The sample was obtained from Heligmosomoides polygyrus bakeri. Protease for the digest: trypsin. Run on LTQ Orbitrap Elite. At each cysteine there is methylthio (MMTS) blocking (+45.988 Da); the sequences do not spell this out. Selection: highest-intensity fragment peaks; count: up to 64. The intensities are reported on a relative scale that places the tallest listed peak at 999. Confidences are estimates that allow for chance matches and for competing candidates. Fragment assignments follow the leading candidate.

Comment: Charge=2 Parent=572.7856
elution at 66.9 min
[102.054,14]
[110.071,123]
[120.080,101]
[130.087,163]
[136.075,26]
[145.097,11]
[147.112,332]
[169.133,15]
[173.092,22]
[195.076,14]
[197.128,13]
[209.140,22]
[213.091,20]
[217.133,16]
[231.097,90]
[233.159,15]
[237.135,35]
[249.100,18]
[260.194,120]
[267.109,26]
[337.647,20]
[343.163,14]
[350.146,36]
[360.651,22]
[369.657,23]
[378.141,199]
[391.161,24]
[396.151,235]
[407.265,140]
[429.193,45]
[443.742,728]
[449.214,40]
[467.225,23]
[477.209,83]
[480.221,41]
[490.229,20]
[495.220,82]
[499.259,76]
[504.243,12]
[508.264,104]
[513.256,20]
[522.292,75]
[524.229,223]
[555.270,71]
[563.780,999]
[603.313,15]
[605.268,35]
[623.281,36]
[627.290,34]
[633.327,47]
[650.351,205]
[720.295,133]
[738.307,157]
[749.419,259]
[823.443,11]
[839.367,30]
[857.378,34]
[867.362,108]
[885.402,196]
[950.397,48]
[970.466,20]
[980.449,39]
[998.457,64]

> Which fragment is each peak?
147.112 [y1 +K]; 260.194 [y2 +L]; 407.265 [y3 +F]; 522.292 [y4 +D]; 650.351 [y5 +Q]; 749.419 [y6 +V]; 443.742 [y7++ +H]; 508.264 [y8++ +E]; 396.151 [b3 +EEH]; 495.220 [b4 +V]; 623.281 [b5 +Q]; 738.307 [b6 +D]; 369.657 [b6++]; 998.457 [b8 +FL]; 130.087 [y1-NH3]; 633.327 [y5-NH3]; 499.259 [y8-H2O++]; 378.141 [b3-H2O]; 477.209 [b4-H2O]; 605.268 [b5-H2O]; 720.295 [b6-H2O]; 360.651 [b6-H2O++]; 867.362 [b7-H2O]; 980.449 [b8-H2O]; 102.054 [a1]; 231.097 [a2]; 467.225 [a4]; 970.466 [a8]; 563.780 [prec-H2O++]; 209.140 [int HV-CO]; 237.135 [int HV]; 249.100 [int EH-H2O]; 267.109 [int EH]; 343.163 [int VQD]; 391.161 [int QDF]; 480.221 [int HVQD]; 490.229 [int VQDF]; 504.243 [int QDFL]; 110.071 [immonium H]; 120.080 [immonium F]

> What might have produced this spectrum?
EEHVQDFLK
ID confidence: high, 99%

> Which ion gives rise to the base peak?
m/z 563.780 is assigned as prec-H2O++, that is, the whole peptide after loss of water.

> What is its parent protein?
C-type lectin domain-containing protein (HPBE_LOCUS14505, A0A3P7ZD72), residues 674 to 682.

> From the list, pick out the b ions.
b3, b4, b5, b6 and b8.

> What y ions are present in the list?
y1, y2, y3, y4, y5, y6, y7 and y8.